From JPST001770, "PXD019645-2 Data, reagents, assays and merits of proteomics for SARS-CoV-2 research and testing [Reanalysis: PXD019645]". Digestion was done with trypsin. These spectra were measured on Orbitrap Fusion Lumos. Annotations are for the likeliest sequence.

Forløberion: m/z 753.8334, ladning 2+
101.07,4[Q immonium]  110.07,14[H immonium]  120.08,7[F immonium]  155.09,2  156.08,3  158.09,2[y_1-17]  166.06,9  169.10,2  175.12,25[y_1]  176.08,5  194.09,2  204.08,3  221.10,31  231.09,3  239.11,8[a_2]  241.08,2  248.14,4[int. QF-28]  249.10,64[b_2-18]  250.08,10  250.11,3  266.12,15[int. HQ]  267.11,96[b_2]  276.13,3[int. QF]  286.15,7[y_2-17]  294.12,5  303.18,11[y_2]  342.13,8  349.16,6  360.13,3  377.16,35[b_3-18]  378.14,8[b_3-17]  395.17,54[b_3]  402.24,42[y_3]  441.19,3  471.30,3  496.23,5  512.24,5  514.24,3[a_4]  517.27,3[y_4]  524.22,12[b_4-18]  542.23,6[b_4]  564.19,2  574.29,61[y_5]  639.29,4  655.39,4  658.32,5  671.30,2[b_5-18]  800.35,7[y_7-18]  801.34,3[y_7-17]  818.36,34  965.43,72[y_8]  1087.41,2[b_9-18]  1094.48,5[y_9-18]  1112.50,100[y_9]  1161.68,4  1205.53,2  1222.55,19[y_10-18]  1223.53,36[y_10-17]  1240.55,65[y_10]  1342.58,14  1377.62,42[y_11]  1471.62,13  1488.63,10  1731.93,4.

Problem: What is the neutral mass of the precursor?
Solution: That works out to 1505.652 Da: (m/z − 1.00728) × 2.

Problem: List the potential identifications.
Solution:
  EHQFFEDGDVQR - confident

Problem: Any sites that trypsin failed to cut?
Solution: No site was missed.

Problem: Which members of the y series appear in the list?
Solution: y1, y2, y3, y4, y5, y8, y9, y10 and y11.

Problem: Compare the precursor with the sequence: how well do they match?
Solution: Calculated m/z: 753.8340; error: -0.8 ppm.